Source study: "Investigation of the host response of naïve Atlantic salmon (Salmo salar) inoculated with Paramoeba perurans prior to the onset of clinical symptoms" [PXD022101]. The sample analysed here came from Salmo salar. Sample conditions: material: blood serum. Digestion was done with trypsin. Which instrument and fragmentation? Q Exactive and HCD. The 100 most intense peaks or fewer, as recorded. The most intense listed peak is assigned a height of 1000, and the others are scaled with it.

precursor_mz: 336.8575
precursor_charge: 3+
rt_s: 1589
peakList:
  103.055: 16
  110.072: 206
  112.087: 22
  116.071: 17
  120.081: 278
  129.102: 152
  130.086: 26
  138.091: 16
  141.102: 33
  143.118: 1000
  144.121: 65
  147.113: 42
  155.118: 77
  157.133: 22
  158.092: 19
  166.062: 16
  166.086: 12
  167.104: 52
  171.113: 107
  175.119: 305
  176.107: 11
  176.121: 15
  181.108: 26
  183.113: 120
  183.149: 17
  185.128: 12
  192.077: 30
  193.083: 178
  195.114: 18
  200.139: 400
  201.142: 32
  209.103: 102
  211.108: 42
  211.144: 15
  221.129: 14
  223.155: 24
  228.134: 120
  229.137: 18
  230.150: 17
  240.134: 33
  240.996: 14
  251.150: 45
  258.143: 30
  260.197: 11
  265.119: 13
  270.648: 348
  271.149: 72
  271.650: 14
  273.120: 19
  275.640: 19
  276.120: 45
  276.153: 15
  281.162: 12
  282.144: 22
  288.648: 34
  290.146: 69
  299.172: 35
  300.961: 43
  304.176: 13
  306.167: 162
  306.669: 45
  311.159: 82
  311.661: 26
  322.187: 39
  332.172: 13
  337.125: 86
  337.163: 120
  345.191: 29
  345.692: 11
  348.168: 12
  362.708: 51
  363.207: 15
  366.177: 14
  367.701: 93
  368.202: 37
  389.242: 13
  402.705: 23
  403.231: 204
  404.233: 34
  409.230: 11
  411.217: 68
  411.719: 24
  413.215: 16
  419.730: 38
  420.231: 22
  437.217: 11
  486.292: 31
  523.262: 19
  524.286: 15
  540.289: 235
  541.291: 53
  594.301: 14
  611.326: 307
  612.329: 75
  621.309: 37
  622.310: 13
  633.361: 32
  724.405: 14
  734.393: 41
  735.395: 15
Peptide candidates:
1. GLNLAHLDR (0.99)
Modified residues: none | Elemental formula: C43H73N15O13 | Precursor mass error: -0.6 ppm | Backbone bonds with an ion: 7 of 8 | Measured neutral mass: 1007.551 Da
Explained peaks: y(1) 175.119, y(2) 290.146, y(3) 403.231, y(4) 540.289, y(4)++ 270.648, y(5) 611.326, y(5)++ 306.167, y(6) 724.405, y(6)++ 362.708, y(7)++ 419.730, b(2) 171.113, y(1)-NH3 158.092, y(2)-NH3 273.120, y(4)-NH3 523.262, y(5)-NH3 594.301, y(7)-NH3++ 411.217, a(2) 143.118, internal-LA-CO 157.133, internal-AH-CO 181.108, internal-LA 185.128, internal-LN-CO 200.139, internal-AH 209.103, internal-HL-CO 223.155, internal-LN 228.134, internal-HL 251.150, internal-NLA 299.172, internal-LAH 322.187, internal-HLD 366.177, internal-AHLD 437.217, H immonium 110.072, R-NH3 immonium 112.087, a(2) M+1 144.121, y(1) M+1 176.121, internal-LN-CO M+1 201.142, internal-LN M+1 229.137, y(4)++ M+1 271.149, y(4)++ M+2 271.650, y(5)++ M+1 306.669, y(6)++ M+1 363.207, y(3) M+1 404.233, y(7)-NH3++ M+1 411.719, y(7)++ M+1 420.231, y(4) M+1 541.291, y(5) M+1 612.329
Likely also present: FTKFPLEK (3+), giving y(1) 147.113, y(2) 276.153, y(3) 389.242, y(4) 486.292, b(4) 524.286, y(5) 633.361